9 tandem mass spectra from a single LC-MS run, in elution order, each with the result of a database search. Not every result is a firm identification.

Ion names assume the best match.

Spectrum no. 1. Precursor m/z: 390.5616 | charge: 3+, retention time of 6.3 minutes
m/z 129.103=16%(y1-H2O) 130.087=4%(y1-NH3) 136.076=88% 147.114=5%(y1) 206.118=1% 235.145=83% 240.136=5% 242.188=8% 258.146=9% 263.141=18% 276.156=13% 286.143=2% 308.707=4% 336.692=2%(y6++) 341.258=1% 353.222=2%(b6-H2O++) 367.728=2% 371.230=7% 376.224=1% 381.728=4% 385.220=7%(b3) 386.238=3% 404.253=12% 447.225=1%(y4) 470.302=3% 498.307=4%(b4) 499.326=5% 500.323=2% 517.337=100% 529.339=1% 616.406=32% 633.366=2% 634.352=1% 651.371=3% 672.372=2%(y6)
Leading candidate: RVEIPKENGK
Reliability: 90%
Calculated mass: 1168.6564 Da
Matched intensity: 9%
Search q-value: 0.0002

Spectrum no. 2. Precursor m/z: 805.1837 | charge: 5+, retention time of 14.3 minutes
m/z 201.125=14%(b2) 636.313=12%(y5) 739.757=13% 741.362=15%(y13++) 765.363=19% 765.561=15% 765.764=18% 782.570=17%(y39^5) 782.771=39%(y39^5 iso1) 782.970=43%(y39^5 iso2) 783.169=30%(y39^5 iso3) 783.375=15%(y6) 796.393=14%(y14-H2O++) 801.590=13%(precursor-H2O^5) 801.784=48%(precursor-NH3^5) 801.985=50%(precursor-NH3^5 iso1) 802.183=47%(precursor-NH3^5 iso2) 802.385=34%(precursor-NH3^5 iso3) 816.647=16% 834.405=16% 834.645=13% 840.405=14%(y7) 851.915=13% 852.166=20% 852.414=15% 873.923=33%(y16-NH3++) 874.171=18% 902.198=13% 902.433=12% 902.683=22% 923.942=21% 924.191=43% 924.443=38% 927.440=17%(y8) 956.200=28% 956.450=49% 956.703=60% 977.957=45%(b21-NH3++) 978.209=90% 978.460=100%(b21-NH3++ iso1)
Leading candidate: ISESNSAAGKAEGSGRPAEDGESAGPKPAEKESGFNAFER
Reliability: 60%

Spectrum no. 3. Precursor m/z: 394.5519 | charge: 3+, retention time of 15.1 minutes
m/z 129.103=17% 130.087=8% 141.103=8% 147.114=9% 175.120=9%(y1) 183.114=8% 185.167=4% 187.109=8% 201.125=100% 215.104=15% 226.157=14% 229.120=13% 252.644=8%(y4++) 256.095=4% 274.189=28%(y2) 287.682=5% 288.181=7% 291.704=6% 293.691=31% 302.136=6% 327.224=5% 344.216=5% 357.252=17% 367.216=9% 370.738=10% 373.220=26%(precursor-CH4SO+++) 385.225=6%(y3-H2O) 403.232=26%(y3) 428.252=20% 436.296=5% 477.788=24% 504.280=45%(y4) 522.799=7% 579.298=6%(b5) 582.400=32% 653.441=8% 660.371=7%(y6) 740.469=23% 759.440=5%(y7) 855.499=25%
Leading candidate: M(ox)FKVGVTEVR
Reliability: 99%
Calculated mass: 1180.6274 Da
Matched intensity: 27%
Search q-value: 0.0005
Likely co-fragmented peptide: DLVDSAPKPIK/3 at m/z 394.90, with y1 (147.114), b2 (229.120), y3 (357.252), y5 (582.400), y6 (653.441), y7 (740.469), y8 (855.499)

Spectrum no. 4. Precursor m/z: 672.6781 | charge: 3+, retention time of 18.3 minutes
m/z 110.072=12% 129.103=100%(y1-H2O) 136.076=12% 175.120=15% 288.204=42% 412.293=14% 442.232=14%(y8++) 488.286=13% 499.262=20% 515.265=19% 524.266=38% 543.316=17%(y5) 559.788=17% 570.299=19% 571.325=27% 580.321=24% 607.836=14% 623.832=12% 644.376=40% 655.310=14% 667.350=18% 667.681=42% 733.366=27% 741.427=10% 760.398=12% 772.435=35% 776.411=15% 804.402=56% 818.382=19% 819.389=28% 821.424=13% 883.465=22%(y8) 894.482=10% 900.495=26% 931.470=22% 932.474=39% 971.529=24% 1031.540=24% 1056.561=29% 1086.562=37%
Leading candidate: M(ox)DSIKKWVEPQDPEVAK
Reliability: 60%
Likely co-fragmented peptide: RVGADAYAKDAQQGVELAR/3 at m/z 673.35, with y1 (175.120), y4 (488.286), b5 (499.262), b6 (570.299), y6 (644.376), b7 (733.366), y7 (772.435), b8 (804.402), y8 (900.495), y9 (971.529)

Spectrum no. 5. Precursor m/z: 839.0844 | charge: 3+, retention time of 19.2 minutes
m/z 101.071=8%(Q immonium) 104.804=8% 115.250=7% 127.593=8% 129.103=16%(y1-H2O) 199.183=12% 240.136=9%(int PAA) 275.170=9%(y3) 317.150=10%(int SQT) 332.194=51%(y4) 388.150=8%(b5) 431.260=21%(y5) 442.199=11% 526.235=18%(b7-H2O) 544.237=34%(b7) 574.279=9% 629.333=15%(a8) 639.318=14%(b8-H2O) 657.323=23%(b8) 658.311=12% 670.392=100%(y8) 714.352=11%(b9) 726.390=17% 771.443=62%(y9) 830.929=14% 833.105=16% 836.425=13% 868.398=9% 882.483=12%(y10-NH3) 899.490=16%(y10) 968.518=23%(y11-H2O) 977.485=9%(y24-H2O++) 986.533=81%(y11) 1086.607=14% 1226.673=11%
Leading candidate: GGDSAGVLGGAGGGGTTGTVSQTPAAVGAGK
Reliability: 90%
Calculated mass: 2514.2310 Da
Matched intensity: 77%
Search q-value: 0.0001

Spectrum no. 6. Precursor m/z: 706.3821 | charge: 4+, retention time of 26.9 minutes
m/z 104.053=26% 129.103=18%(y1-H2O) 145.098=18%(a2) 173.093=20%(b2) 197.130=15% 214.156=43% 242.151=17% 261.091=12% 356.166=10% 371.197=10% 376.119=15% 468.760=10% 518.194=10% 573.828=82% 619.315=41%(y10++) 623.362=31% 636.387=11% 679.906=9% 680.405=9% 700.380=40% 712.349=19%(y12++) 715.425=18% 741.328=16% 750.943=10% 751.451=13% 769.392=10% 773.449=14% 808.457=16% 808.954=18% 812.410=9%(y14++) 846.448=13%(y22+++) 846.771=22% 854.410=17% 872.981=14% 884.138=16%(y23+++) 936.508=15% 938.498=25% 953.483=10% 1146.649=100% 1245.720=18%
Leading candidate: TALTLKKEAENSLADYRAQLSDQEK
Reliability: 60%
Likely co-fragmented peptide: QIMEDAAIVPIYHSKVFR/3 at m/z 706.38, with b2 (242.151), y5 (636.387), y6 (773.449), y7 (936.508), y9 (1146.649), y10 (1245.720)

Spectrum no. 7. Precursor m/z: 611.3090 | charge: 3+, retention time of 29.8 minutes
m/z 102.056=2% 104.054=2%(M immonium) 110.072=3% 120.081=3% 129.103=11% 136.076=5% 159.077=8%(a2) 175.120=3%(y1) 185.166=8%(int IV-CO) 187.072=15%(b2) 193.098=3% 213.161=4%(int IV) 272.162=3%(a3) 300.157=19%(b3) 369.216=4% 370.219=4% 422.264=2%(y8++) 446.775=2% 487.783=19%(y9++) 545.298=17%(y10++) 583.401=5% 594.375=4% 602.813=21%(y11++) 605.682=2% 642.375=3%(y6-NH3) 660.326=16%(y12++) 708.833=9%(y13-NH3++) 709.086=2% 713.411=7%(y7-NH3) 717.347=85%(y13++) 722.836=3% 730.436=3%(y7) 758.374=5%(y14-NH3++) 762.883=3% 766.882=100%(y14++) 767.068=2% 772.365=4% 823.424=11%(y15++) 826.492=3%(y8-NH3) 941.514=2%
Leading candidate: DAIVNDDDMIAALRSGR
Reliability: 99%
Calculated mass: 1830.8894 Da
Matched intensity: 85%
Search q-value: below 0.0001

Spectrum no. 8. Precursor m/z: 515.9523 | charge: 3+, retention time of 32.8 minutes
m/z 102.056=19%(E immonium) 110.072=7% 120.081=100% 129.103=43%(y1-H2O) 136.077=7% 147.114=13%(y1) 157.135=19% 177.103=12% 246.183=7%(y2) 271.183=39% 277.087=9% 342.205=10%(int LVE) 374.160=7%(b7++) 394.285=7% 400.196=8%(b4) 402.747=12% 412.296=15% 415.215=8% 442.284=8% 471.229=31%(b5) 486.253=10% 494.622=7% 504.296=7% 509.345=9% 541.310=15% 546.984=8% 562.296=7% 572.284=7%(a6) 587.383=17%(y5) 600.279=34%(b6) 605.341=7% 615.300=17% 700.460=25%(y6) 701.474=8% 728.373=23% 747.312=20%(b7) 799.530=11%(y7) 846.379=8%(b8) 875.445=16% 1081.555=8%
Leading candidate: RGDAAEM(ox)VLVELVK
Reliability: 99%
Calculated mass: 1544.8232 Da
Matched intensity: 40%
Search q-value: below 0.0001
Likely co-fragmented peptide: ALKVPLNEDGFFLEAHMK/4 at m/z 515.53, with b4 (412.296), y3 (415.215), y4 (486.253), b5 (509.345), y7 (875.445)

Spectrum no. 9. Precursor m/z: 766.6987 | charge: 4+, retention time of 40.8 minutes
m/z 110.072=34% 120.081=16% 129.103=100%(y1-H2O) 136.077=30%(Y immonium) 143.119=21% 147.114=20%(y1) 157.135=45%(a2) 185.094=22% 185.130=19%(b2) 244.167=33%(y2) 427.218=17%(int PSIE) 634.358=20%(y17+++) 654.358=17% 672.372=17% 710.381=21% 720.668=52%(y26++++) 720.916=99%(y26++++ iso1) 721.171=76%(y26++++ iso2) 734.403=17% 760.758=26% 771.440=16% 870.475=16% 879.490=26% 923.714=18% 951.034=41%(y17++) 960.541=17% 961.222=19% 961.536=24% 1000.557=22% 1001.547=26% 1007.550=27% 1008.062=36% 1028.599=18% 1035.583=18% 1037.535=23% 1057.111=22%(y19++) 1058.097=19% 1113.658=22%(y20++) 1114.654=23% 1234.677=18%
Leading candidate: AIPSIEQVIIVPYLRDSKVNSALAEIPK
Reliability: 90%
Calculated mass: 3062.7380 Da
Matched intensity: 52%
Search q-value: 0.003

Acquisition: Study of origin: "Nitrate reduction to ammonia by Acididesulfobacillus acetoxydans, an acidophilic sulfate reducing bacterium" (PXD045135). The sample comes from Acididesulfobacillus acetoxydans. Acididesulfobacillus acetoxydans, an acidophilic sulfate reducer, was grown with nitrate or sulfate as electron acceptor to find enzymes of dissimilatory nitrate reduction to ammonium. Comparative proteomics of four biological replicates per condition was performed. Conditions of this sample: strain: DSM 29876; material: cells; medium: anoxic basal medium with glycerol and yeast extract; time: mid-exponential phase; treatment: sulfate as electron acceptor (20 mM sulfate). The peptides come from proteins digested with trypsin. Acquisition: HCD on Orbitrap Exploris 480.